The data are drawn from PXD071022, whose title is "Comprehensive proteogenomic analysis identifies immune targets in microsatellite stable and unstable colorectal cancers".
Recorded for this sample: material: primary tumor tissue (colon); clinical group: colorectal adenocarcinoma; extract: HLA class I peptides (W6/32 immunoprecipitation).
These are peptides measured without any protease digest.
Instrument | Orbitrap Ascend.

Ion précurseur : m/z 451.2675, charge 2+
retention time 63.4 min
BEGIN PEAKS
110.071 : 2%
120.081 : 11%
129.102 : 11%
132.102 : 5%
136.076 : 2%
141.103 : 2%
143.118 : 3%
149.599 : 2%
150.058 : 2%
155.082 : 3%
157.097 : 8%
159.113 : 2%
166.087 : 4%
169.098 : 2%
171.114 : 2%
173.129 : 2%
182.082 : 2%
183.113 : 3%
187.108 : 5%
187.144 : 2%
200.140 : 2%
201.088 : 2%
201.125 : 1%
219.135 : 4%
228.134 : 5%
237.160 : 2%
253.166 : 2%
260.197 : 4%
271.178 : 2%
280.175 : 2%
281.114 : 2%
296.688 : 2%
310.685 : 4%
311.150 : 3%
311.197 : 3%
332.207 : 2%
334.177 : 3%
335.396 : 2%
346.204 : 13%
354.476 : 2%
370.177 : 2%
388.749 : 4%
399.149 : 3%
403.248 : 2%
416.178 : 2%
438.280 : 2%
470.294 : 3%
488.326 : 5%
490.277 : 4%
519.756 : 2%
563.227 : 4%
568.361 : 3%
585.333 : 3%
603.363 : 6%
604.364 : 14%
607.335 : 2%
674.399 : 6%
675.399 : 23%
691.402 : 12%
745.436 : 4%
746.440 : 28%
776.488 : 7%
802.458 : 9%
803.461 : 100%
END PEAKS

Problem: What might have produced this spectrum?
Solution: VGAALRPAF (0.99)

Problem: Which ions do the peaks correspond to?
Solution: Imm-F = 120.08; a2 = 129.10; y8 = 802.46; b2 = 157.10; y6 = 674.40; y5 = 603.36; b3 = 228.13; y4 = 490.28; y7 = 745.44; y1 = 166.09; b6 = 568.36; y3 = 334.18; a3 = 200.14

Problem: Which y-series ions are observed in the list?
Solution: y1, y3, y4, y5, y6, y7 and y8.

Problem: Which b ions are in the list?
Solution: b2, b3 and b6.

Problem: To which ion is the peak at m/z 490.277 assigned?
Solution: m/z 490.277 is identified as y4, representing the last 4 residues (RPAF), charge 1+.

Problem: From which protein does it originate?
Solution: HEAT repeat-containing protein 5A (HEATR5A, Q86XA9), residues 1318 to 1326; it is shared, with other genes numbering 1.